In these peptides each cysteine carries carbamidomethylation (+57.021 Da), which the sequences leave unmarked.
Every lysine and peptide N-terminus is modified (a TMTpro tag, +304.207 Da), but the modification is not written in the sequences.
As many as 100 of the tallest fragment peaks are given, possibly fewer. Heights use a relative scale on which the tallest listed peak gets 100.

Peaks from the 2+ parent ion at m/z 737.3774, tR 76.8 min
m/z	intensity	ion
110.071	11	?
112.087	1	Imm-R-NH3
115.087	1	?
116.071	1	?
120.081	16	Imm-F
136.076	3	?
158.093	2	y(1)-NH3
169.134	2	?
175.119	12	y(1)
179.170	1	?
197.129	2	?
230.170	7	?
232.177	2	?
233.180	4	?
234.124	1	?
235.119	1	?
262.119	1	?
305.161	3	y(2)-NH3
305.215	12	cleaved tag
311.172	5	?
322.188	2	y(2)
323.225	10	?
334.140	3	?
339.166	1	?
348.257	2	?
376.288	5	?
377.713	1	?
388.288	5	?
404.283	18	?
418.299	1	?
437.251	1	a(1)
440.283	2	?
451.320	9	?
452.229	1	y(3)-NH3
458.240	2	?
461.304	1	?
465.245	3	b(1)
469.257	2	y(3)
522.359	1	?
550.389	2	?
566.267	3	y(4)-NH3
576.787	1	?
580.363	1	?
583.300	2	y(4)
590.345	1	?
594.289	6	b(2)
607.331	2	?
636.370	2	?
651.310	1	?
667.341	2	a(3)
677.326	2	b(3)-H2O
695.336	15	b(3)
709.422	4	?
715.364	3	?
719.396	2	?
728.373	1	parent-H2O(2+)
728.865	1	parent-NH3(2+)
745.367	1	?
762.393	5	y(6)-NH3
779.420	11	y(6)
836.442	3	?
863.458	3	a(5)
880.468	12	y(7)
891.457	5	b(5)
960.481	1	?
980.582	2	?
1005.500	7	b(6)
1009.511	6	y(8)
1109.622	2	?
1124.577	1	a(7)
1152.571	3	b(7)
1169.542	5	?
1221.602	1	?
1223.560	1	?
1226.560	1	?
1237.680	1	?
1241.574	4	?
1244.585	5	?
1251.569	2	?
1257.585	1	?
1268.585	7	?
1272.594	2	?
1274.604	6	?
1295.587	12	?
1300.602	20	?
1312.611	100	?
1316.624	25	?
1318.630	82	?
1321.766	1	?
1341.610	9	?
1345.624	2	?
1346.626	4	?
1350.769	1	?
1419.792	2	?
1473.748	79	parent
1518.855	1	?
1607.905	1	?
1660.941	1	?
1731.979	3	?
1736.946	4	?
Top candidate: CETPVNFFR
Confidence: high
Molecular formula: C60[13C]7H101N15[15N]2O18S; Calculated monoisotopic mass: 1472.7407 Da; Matched intensity: 33%; Backbone bonds with an ion: 7 of 8; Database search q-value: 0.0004; Source protein: SLIT and NTRK-like family, member 1 (Slitrk1, D3Z8D8); Precursor neutral mass: 1472.740 Da; Order taken from the database: P4-V5

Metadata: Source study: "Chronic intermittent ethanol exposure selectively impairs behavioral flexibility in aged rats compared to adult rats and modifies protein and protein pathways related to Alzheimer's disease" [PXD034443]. The biological source of the sample is Rattus norvegicus. Recorded for this sample: material: hippocampus; time: young adult (8 weeks old at start); tmt mix: ethanol gavage and water gavage rats; fraction: 4. Enzyme: trypsin. Tandem mass spectra were obtained on Q Exactive HF.